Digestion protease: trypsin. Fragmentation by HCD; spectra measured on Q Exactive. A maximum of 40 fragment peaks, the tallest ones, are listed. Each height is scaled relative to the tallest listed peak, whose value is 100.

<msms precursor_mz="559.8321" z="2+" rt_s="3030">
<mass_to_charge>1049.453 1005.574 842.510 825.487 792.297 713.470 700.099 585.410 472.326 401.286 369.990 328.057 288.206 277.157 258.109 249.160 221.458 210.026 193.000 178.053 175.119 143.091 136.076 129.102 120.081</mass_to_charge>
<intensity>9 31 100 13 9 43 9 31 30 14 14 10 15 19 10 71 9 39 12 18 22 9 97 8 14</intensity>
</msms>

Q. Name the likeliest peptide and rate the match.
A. LYEQLAILR 99%

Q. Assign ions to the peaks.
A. y_7 = 842.510 | immonium Y = 136.076 | a_2 = 249.160 | y_6 = 713.470 | y_8 = 1005.574 | y_5 = 585.410 | y_4 = 472.326 | y_1 = 175.119 | b_2 = 277.157 | y_2 = 288.206 | y_3 = 401.286 | y_7-NH3 = 825.487 | int. EQ = 258.109

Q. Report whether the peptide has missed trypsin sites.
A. None were missed.

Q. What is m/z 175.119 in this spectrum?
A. The peak at m/z 175.119 belongs to y_1, i.e. the last residue (R), charge 1+.

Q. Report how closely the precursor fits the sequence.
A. +0.1 ppm, based on a calculated m/z of 559.8320.